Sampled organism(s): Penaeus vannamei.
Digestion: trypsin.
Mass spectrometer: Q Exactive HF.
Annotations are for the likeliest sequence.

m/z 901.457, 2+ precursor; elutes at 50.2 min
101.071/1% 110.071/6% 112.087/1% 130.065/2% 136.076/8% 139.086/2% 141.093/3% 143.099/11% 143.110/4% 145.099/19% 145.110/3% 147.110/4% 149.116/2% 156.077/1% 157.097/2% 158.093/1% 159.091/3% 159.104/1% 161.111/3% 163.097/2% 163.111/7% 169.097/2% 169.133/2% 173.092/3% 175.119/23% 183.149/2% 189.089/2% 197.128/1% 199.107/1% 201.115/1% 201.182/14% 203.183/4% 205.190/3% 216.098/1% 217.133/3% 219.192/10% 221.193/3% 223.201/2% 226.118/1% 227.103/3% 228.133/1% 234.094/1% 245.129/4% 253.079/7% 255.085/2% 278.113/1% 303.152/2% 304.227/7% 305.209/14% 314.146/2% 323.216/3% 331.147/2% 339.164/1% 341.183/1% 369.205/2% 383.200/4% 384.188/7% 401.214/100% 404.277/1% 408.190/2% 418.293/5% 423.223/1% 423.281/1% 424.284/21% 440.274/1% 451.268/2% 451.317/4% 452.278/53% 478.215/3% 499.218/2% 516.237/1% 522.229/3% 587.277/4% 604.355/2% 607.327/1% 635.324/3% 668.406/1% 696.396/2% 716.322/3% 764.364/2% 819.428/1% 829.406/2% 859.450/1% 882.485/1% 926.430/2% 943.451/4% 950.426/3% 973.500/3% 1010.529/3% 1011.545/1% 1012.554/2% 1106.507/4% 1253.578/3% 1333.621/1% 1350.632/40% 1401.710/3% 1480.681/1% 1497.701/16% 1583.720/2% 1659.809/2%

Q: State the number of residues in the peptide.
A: A total of 12 residues.

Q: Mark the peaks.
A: [(175.12, "y(1) +R"), (401.21, "y(3) +PE"), (516.24, "y(4) +D"), (587.28, "y(5) +A"), (716.32, "y(6) +E"), (829.41, "y(7) +I"), (943.45, "y(8) +N"), (1106.51, "y(9) +Y"), (1253.58, "y(10) +F"), (1350.63, "y(11) +P"), (452.28, "b(1) +(itraq8)-F"), (696.40, "b(3) +PF"), (859.45, "b(4) +Y"), (973.50, "b(5) +N"), (1401.71, "b(9)"), (158.09, "y(1)-NH3"), (383.20, "y(3)-H2O"), (384.19, "y(3)-NH3"), (499.22, "y(4)-NH3"), (926.43, "y(8)-NH3"), (1333.62, "y(11)-NH3"), (424.28, "a(1)"), (668.41, "a(3)"), (199.11, "PE-CO internal"), (217.13, "PF-CO internal"), (227.10, "PE internal"), (228.13, "NI internal"), (245.13, "PF internal"), (278.11, "YN internal"), (408.19, "PFY internal"), (764.36, "PFYNIE internal"), (112.09, "immonium R-NH3"), (136.08, "immonium Y")]

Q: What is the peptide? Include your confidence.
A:
1) (itraq8)-FPFYNIEADPER (confidence 0.99)

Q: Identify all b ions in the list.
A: b1, b3, b4, b5 and b9.